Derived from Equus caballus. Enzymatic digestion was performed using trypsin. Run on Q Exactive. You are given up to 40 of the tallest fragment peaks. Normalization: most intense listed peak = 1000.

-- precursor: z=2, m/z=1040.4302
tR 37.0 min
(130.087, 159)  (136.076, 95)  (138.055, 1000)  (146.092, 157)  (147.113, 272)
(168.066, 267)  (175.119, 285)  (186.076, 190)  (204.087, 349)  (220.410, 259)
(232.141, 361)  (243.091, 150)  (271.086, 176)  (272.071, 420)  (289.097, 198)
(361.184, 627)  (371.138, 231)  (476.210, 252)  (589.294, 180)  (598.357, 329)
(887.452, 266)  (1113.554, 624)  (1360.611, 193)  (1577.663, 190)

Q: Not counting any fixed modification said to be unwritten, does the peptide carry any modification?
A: Yes. Modification list: carbamidomethylation on C2, carbamidomethylation on C6 and carbamidomethylation on C8.

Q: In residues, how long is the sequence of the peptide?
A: 18 residues long.

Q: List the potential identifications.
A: QC[+57.0215]VDGC[+57.0215]SC[+57.0215]PEGQLLDEGR
Conf.: high
Competing matches: nothing close

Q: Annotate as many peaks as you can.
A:
ion	m/z
y1	175.119
y2	232.141
y3	361.184
y4	476.210
y5	589.294
y8	887.452
y10	1113.554
y12	1360.611
y14	1577.663
b2	289.097
b2-H2O	271.086
b2-NH3	272.071
b3-NH3	371.138

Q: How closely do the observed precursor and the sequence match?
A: Expected m/z 1040.4301; deviation +0.1 ppm.

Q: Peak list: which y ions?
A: y1, y2, y3, y4, y5, y8, y10, y12 and y14.

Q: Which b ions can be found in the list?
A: b2.